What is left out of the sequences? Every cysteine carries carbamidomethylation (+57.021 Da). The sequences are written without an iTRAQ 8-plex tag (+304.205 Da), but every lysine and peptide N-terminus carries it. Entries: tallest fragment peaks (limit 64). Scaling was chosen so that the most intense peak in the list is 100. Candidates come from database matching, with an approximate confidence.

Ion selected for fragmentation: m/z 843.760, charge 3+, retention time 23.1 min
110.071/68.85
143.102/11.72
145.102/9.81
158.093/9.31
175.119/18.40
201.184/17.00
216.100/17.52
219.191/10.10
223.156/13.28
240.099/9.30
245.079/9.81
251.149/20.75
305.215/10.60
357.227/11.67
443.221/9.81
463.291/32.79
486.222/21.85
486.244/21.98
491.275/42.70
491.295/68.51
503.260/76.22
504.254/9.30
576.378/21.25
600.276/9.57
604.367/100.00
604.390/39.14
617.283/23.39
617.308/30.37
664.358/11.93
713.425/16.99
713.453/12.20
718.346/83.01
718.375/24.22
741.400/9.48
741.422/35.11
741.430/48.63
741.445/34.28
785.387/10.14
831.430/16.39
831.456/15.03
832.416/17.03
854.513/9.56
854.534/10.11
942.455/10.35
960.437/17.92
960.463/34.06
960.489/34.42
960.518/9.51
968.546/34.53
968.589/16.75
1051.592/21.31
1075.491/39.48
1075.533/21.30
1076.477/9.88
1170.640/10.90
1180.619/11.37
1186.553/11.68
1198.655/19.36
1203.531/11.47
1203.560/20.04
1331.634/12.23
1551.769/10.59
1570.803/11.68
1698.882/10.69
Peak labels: y1 at 175.119, y5 at 503.260, y6 at 617.308, y7 at 718.346, y8 at 831.430, y9 at 960.463, y10 at 1075.491, y11 at 1203.560, y12 at 1331.634, b1 at 491.295, b2 at 604.367, b3 at 741.430, b4 at 854.513, b5 at 968.546, b7 at 1198.655, b10^2 at 785.387, y1-17 at 158.093, y5-17 at 486.222, y6-17 at 600.276, y9-18 at 942.455, y11-17 at 1186.553, b6-18 at 1051.592, b7-18 at 1180.619, b10-18 at 1551.769, a1 at 463.291, a2 at 576.378, a3 at 713.453, internal LH-28 at 223.156, internal LH at 251.149, immonium H at 110.071
Plausible peptides: {"WLHLNTEQQDEITNPSGSR": 0.99}
PTMs: only the fixed ones
Theoretical neutral mass: 2528.2562 Da
Backbone bonds with an ion: 14 of 18
Neutral mass: 2528.258 Da
Stretches of unproven order: T6-E7, P15-S18

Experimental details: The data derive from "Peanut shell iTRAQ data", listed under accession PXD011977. Derived from Arachis hypogaea. Sample details: run type: fraction series; material: shell; extract: high-pH reversed-phase peptide fraction; itraq channels: mixed treatment conditions. The proteins were cleaved with trypsin. The spectra were recorded on TripleTOF 5600.